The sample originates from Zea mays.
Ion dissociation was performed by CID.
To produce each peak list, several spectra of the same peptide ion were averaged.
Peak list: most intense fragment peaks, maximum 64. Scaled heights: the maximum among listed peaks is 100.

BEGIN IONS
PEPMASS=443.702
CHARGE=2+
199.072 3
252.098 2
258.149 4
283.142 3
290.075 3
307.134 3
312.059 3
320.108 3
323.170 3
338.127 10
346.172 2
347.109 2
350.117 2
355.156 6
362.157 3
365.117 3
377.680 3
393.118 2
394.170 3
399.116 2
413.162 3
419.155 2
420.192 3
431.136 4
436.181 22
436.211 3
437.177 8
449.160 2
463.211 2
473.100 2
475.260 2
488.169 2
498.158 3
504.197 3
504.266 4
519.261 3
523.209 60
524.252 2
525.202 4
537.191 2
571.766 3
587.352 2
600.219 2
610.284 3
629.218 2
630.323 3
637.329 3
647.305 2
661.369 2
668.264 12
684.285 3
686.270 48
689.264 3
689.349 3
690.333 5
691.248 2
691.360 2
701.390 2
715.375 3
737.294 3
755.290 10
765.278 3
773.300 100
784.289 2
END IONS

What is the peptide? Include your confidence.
{"LSYSC[Carbamidomethyl]EK": 0.98}

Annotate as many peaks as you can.
258.15 is y(2)-H2O+; 290.08 is internal C[Carbamidomethyl]E; 346.17 is b(3)-H2O+; 419.16 is y(3)-NH3+; 436.18 is y(3)+; 437.18 is y(3)+ 13C; 498.16 is internal SYSC[Carbamidomethyl]; 523.21 is y(4)+; 668.26 is y(5)-H2O+; 686.27 is y(5)+; 755.29 is y(6)-H2O+; 773.30 is y(6)+

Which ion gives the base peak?
The peak at m/z 773.300 is y(6)+: the last 6 residues (SYSCEK), charge 1+.